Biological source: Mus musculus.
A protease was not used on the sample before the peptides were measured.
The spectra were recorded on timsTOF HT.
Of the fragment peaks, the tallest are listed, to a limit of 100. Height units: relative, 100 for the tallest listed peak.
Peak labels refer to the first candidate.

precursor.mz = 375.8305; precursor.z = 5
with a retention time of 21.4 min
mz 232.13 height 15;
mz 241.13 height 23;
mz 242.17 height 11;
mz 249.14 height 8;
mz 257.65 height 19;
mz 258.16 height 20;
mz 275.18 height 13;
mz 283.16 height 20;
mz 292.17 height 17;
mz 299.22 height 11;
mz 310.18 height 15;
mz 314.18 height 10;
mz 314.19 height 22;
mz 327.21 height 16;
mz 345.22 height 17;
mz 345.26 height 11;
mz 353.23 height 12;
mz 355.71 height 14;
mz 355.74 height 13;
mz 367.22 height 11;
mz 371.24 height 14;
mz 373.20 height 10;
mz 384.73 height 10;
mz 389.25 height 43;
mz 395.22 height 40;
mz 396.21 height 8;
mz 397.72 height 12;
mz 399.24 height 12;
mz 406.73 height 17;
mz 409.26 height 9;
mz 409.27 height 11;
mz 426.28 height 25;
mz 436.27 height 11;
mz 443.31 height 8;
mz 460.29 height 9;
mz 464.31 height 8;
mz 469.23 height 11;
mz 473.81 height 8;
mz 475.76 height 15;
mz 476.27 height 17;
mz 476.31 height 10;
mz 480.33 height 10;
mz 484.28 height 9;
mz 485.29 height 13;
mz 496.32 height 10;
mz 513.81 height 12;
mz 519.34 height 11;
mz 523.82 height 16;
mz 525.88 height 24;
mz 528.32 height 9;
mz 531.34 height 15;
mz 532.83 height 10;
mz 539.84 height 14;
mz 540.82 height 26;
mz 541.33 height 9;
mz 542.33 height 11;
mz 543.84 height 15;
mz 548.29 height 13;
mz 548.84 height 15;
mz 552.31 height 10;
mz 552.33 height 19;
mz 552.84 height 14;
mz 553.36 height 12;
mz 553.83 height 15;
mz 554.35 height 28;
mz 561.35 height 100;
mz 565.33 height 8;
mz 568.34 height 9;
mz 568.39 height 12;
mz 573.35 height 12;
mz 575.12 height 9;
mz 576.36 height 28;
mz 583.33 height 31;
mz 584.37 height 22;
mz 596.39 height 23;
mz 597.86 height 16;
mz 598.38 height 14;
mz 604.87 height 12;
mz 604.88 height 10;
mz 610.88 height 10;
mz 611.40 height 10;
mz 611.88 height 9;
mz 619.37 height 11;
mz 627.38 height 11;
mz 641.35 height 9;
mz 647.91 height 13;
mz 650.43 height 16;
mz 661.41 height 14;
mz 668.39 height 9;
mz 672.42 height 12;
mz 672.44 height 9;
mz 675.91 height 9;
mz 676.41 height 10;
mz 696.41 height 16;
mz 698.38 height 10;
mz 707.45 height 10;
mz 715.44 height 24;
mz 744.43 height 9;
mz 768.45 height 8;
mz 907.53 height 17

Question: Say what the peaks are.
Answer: y3 +TLR (389.25), y5 +GH (583.33), y5(2+) (292.17), y6 +L (696.41), y9(2+) +LRV (532.83), y10(2+) +G (561.35), y11(2+) +V (610.88), b3 +LTR (371.24), b9(2+) (540.82), y5-18(2+) (283.16), y10-17(2+) (552.84), y12-17(2+) (675.91), y13-17(2+) (744.43), b3-18 (353.23), b7-17(2+) (397.72), internal GLR (327.21), internal TRH (395.22), internal VGLR (426.28), y12-17(2+)+i (676.41)

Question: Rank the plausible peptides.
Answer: LTRHFVGLRVLGHTLR - confident

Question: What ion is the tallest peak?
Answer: The peak at m/z 561.35 belongs to y10(2+), i.e. the last 10 residues (GLRVLGHTLR), charge 2+.